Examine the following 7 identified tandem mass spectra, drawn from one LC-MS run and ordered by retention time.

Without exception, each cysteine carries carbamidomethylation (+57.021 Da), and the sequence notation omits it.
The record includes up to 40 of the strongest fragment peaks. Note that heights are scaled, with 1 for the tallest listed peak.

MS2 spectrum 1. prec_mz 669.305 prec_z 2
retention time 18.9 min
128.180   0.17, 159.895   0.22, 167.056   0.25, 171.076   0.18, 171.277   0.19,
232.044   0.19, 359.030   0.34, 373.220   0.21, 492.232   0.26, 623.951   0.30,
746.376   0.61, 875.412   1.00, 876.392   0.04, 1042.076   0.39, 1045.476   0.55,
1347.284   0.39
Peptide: IDSM[Oxidation]ESQGTTPR, 90%
Molecular formula: C52H88N16O23S
Protein: Coenzyme F420:L-glutamate ligase-like domain-containing protein (TPE_2291, S5ZWJ7)
Location: 353-364
Residues whose order the peaks leave open: I1-M4, S6-T9, T10-R12
Fragment matches: y3 +TPR (373.220) | y7 (746.376) | y8 +E (875.412)

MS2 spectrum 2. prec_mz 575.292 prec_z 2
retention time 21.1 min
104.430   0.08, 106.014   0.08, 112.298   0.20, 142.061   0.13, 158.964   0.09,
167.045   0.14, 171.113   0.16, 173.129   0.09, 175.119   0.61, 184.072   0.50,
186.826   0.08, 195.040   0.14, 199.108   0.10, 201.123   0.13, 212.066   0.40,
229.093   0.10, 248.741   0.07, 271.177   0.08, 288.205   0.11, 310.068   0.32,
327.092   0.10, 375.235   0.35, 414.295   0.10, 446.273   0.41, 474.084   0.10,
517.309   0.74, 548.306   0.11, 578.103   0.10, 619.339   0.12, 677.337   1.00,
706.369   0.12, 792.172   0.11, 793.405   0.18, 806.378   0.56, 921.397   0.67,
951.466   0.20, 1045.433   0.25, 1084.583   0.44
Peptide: TPSASSAGGLSSK, 90%
Molecular formula: C46H80N14O20
Protein: Lipopolysaccharide biosynthesis protein (TPE_1068, S6A8C0)
Location: 70-82
Residues whose order the peaks leave open: T1-P2, S3-A4, G8-K13
Fragment matches: y6 (548.306) | y7 +A (619.339) | y8 +S (706.369) | y9 +S (793.405) | y11 +SA (951.466) | b2 +TP (199.108) | a2 (171.113)

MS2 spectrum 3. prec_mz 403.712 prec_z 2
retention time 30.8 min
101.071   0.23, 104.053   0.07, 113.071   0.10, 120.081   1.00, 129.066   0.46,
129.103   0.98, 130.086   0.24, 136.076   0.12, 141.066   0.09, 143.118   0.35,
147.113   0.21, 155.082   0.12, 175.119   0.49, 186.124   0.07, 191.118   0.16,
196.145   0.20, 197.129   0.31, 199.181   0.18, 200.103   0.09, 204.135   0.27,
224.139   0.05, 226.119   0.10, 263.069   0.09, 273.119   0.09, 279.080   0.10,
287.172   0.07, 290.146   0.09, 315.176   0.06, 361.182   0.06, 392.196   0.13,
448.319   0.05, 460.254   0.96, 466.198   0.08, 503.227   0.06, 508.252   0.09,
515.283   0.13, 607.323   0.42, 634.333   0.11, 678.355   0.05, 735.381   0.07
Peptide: AGAFGIDR, 99%
Molecular formula: C35H55N11O11
Protein: Flagellar hook protein FlgE (flgE, S5ZSP0)
Location: 97-104
Residues whose order the peaks leave open: G5-I6
Fragment matches: y1 +R (175.119) | y2 +D (290.146) | y4 +GI (460.254) | y5 +F (607.323) | y6 +A (678.355) | y7 +G (735.381) | b2 +AG (129.066) | b3 +A (200.103) | y2-NH3 (273.119) | a2 (101.071) | imm(F) (120.081)

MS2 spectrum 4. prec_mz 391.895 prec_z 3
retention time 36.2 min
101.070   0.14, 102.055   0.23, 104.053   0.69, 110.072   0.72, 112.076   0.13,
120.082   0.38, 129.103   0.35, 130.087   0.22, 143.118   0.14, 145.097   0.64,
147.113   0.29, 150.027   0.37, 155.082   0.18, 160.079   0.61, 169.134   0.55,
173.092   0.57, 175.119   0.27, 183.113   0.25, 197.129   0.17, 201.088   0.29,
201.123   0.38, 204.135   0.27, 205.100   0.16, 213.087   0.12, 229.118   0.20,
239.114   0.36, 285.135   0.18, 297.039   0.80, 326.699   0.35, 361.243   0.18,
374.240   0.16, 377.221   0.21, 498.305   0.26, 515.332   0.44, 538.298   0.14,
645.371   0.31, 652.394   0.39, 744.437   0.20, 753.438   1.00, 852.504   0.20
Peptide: KCELVAVAVGK, 90%
Molecular formula: C51H92N14O15S
Protein: Electron transfer flavoprotein subunit alpha (TPE_1253, S5ZZM0)
Location: 40-50
Residues whose order the peaks leave open: K1-V7, A8-V9
Fragment matches: y1 +K (147.113) | y2 +G (204.135) | y4 +AV (374.240) | y1-H2O (129.103) | y1-NH3 (130.087) | imm(E) (102.055)
Likely also present: MTAEVFHTLK, charge 3, m/z 392.88; its peaks: y3 (361.243) | y4 (498.305) | y5 (645.371) | y6 (744.437)

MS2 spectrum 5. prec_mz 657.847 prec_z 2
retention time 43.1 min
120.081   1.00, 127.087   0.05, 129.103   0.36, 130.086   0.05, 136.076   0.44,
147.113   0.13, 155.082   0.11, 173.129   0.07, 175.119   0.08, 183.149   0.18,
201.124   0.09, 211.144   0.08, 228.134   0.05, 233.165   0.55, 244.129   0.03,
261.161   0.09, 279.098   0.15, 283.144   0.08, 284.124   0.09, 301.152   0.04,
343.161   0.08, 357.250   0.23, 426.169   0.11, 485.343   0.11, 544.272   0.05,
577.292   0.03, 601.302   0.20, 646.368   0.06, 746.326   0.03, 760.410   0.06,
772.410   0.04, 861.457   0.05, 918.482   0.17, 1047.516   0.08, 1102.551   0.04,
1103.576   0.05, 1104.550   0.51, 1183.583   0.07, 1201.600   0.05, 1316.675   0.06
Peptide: IPGEGTNMLINR, 99%
Molecular formula: C55H95N17O18S
Protein: Cholinephosphate cytidylyltransferase/choline kinase (TPE_0059, S5ZJ69)
Location: 359-370
Residues whose order the peaks leave open: M8-N11
Fragment matches: y1 +R (175.119) | y5 (646.368) | y6 +N (760.410) | y7 +T (861.457) | y8 +G (918.482) | y9 +E (1047.516) | y10 +G (1104.550) | y11 +P (1201.600) | y11^2+ (601.302) | b2 +IP (211.144) | y10-NH3^2+ (544.272) | y11-H2O (1183.583) | a2 (183.149) | internal PGE (284.124)

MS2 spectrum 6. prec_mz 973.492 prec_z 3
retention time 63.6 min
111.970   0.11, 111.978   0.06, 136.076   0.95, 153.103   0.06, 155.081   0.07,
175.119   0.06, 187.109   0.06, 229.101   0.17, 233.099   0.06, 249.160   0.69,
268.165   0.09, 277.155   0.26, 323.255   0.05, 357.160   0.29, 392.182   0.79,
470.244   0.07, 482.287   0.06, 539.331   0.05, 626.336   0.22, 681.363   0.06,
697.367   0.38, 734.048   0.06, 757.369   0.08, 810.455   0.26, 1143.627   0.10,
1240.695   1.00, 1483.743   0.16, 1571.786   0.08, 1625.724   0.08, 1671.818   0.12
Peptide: YIDVPMQLGMVTSNEPGLYIAGSHGIR, 90%
Molecular formula: C129H204N34O39S2
Protein: Peptidase, M24 (TPE_1651, S6A0D7)
Location: 486-512
Residues whose order the peaks leave open: Y1-I2, V4-V11, T12-S13, N14-E15, G17-Y19, G22-S23, H24-I26
Fragment matches: y1 +R (175.119) | y4 +HGI (482.287) | y6 +GS (626.336) | y7 +A (697.367) | y8 +I (810.455) | y11 +GLY (1143.627) | y12 +P (1240.695) | y14 +NE (1483.743) | y16 +TS (1671.818) | b2 +YI (277.155) | b3 +D (392.182) | a2 (249.160) | internal PG (155.081) | internal PM (229.101) | internal PGL (268.165) | internal PMQ (357.160) | internal PMQL (470.244) | imm(Y) (136.076)

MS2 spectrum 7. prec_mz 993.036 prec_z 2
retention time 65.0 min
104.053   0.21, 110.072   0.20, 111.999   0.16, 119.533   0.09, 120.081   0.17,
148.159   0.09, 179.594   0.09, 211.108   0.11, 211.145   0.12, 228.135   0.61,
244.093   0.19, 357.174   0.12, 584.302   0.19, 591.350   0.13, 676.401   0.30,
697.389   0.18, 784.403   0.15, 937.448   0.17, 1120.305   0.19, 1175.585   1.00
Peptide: LNINEIIPTGDEPSVFVK, 90%
Molecular formula: C90H145N21O29
Protein: Pallilysin beta barrel domain-containing protein (TPE_0045, S5ZX21)
Location: 473-490
Residues whose order the peaks leave open: L1-N2, I3-E5, P8-E12, P13-K18
Fragment matches: y6 (676.401) | y11 (1175.585) | b2 +LN (228.135) | b5 +INE (584.302) | b6 +I (697.389) | b2-NH3 (211.108) | internal IP (211.145) | internal NE (244.093) | internal INE (357.174) | imm(F) (120.081)

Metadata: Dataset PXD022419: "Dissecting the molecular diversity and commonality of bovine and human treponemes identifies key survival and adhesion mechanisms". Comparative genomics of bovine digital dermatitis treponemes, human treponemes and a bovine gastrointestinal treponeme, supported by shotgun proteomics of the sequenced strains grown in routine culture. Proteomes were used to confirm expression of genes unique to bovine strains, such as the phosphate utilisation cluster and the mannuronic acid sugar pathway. Recorded for this sample: organism: Treponema pedis; material: cell pellet. Protease for the digest: trypsin. The spectra were recorded on Q Exactive.